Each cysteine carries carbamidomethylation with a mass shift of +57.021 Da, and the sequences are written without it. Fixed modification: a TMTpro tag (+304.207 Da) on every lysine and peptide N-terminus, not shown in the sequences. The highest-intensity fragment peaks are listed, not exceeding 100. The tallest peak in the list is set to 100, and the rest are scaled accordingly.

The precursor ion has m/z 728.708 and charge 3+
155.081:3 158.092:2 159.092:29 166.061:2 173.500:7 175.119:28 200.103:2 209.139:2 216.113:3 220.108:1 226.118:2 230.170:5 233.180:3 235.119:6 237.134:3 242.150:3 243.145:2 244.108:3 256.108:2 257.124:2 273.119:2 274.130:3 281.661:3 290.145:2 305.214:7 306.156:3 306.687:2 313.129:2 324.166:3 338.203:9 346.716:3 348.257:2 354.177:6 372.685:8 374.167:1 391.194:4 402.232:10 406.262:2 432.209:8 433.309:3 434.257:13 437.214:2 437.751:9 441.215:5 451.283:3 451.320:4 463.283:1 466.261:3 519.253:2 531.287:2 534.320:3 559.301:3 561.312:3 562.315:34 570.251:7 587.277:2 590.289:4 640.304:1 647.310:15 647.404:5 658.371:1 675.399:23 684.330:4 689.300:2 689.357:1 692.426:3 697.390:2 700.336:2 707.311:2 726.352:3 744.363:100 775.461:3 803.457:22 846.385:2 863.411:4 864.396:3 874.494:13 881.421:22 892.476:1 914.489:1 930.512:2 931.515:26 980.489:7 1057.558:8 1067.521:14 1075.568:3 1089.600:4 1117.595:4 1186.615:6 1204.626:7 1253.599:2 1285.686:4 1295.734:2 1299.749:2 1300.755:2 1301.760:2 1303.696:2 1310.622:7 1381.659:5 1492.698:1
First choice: EQLQAGWSVHPGAQTDR (99%)
Molecular formula: C88[13C]7H147N27[15N]2O30; Monoisotopic mass: 2183.1044 Da; Share of listed intensity explained: 79%; Cleavages seen: 16 of 16; Organism: Rattus norvegicus; Observed mass: 2183.102 Da; Order taken from the database: none
Fragment ions:
internal PG	155.081
y1-NH3	158.092
immonium W	159.092
y1	175.119
internal QA	200.103
internal VH-CO	209.139
internal GW-CO	216.113
internal PGA	226.118
internal HP	235.119
internal VH	237.134
internal QL	242.150
internal GW	244.108
internal QAG	257.124
y2-NH3	273.119
y2	290.145
cleaved tag	305.214
internal SVH-H2O	306.156
internal SVH	324.166
internal PGAQ	354.177
y7^2	372.685
y3-NH3	374.167
y3	391.194
a1	406.262
y8-H2O^2	432.209
b1	434.257
y8^2	441.215
y4	519.253
a2	534.320
b2	562.315
internal PGAQTD	570.251
y5	590.289
y6	647.310
a3	647.404
b3-NH3	658.371
b3	675.399
y7-H2O	726.352
y7	744.363
a4	775.461
b4	803.457
y8-H2O	863.411
y8-NH3	864.396
b5	874.494
y8	881.421
b6-NH3	914.489
b6	931.515
y9	980.489
y10	1067.521
a7	1089.600
b7	1117.595
b8-H2O	1186.615
b8	1204.626
y11	1253.599
b9-H2O	1285.686
b9	1303.696
y12	1310.622
y13	1381.659
y14-NH3	1492.698

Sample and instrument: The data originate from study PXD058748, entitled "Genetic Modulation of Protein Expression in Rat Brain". Material from Rattus norvegicus was analysed. Sample details: material: whole brain. The peptides result from digestion with trypsin. The instrument in this experiment was Orbitrap Fusion; ions were fragmented by HCD.